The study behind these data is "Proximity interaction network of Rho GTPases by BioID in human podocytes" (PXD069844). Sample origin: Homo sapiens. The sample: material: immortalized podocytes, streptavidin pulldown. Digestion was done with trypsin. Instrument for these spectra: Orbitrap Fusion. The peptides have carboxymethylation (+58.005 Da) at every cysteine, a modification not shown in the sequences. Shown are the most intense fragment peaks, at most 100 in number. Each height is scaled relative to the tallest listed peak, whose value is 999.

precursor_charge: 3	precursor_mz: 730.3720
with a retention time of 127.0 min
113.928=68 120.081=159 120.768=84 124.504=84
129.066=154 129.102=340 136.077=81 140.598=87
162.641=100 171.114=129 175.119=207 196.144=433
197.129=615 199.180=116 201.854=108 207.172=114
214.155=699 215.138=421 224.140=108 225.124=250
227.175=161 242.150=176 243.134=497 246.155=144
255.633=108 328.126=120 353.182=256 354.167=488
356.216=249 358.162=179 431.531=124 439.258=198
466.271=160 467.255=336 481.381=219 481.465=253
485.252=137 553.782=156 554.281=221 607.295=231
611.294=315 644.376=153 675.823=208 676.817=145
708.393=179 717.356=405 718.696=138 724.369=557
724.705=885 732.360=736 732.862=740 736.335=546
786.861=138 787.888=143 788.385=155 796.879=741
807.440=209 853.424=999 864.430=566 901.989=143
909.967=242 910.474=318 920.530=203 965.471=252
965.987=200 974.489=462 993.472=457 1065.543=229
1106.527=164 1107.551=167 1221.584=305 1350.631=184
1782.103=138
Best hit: QIEILELEDLEKECSLAR
P(correct): 0.99
Modifications: only the fixed ones | Error: +0.4 ppm | Backbone bonds with an ion: 14 of 17 | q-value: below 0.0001 | Source protein: Nuclear pore complex protein Nup160 (NUP160, Q12769) | Position in protein: 1174-1191 | Order taken from the database: Q1-I2, C14-L16
Peak annotations: 175.119 = y1 | 199.180 = internal-IL-28 | 214.155 = a2 | 215.138 = internal-IE-28 | 224.140 = b2-18 | 225.124 = b2-17 | 227.175 = internal-IL | 242.150 = b2 | 243.134 = internal-IE | 246.155 = y2 | 353.182 = b3-18 | 354.167 = b3-17 | 358.162 = internal-LED | 466.271 = b4-18 | 467.255 = b4-17 | 553.782 = y9(2+) | 607.295 = y5 | 611.294 = y10(2+) | 675.823 = y11(2+) | 708.393 = b6-18 | 724.369 = parent-18(3+) | 724.705 = parent-17(3+) | 732.360 = y12(2+) | 732.862 = y12(2+) M+1 | 736.335 = y6 | 787.888 = y13-18(2+) | 788.385 = y13-18(2+) M+1 | 796.879 = y13(2+) | 853.424 = y14(2+) | 864.430 = y7 | 909.967 = y15(2+) | 910.474 = y15(2+) M+1 | 965.471 = y16-18(2+) | 965.987 = y16-17(2+) | 974.489 = y16(2+) | 993.472 = y8 | 1065.543 = b9-18 | 1221.584 = y10 | 1350.631 = y11